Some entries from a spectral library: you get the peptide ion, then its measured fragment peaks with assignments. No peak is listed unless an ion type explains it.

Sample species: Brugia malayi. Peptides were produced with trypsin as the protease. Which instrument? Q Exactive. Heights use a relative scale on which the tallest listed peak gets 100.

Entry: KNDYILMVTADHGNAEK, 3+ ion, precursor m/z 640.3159
101.1073	8	a1
102.0549	11	immonium E
104.0528	48	immonium M
110.0711	69	immonium H
129.1018	100	y1-H2O
130.0858	29	y1-NH3
136.0751	50	immonium Y
147.1121	29	y1
172.0710	8	internal GN
195.0867	12	internal HG
202.0813	8	internal ND-CO
217.1358	8	internal LM-CO
225.0972	8	internal DH-CO
227.1746	7	internal IL
230.0760	20	internal ND
243.1077	7	internal GNA
243.1443	13	b2
245.1304	7	internal LM
251.1018	11	internal DY-CO
253.0918	15	internal DH
258.1436	10	y2-H2O
277.1528	11	internal YI
279.0955	9	internal DY
309.1294	10	internal HGN
328.1600	10	y6++
341.1432	9	b3-NH3
358.1705	15	b3
392.1802	10	internal DYI
393.1385	40	internal NDY
461.2317	9	y4
471.7148	17	y9++
504.2062	10	b4-NH3
506.2229	10	internal NDYI
518.2543	25	y5
521.2328	8	b4
586.7674	9	y11++
606.3237	10	a5
617.2912	7	b5-NH3
634.3160	35	b5
634.6388	31	p-NH3+++
655.3132	23	y6
730.3723	7	b6-NH3
747.3992	39	b6
770.3419	15	y7
838.8969	7	y15++
841.3772	19	y8
878.4421	26	b7
886.9120	6	b16++
895.9167	18	y16++
896.4174	23	y16++ 13C
942.4227	43	y9
977.5071	7	b8
1041.4940	19	y10
1172.5250	6	y11
1173.5330	8	y11 13C
1285.6080	7	y12
Chance of being right: 99%

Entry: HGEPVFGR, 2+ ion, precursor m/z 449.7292
102.0549	3	immonium E
110.0711	100	immonium H
112.0867	3	immonium R-NH3
120.0804	35	immonium F
158.0919	7	y1-NH3
167.0918	6	a2
169.1328	11	internal PV-CO
175.1182	14	y1
195.0869	26	b2
197.1278	8	internal PV
215.1127	5	y2-NH3
219.1483	4	internal VF-CO
232.1396	3	y2
247.1434	2	internal VF
284.1224	2	internal GEP
306.1179	12	b3-H2O
324.1285	8	b3
362.1811	5	y3-NH3
379.2071	2	y3
440.7244	2	p-H2O++
575.3271	29	y5
704.3687	5	y6
761.3898	26	y7
Chance of being right: 99%

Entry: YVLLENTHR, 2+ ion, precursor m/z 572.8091
102.0547	4	immonium E
110.0710	25	immonium H
112.0866	3	immonium R-NH3
136.0750	100	immonium Y
158.0915	3	y1-NH3
175.1179	19	y1
185.1640	3	internal VL-CO
199.1793	9	internal LL-CO
213.1587	3	internal VL
215.1376	2	internal LE-CO
227.1741	4	internal LL
235.1428	71	a2
239.1126	3	internal TH
243.1326	2	internal LE
263.1375	35	b2
295.1495	4	y2-NH3
312.1753	6	y2
376.2202	9	b3
385.1980	5	y6++
396.1972	2	y3-NH3
413.2235	3	y3
441.7404	22	y7++
491.2742	3	y8++
510.2393	2	y4-NH3
527.2661	13	y4
564.2936	2	p-NH3++
638.2949	2	y5-H2O
656.3075	27	y5
752.3632	2	y6-NH3
769.3903	31	y6
865.4468	3	y7-NH3
882.4745	47	y7
981.5385	3	y8
Chance of being right: 99%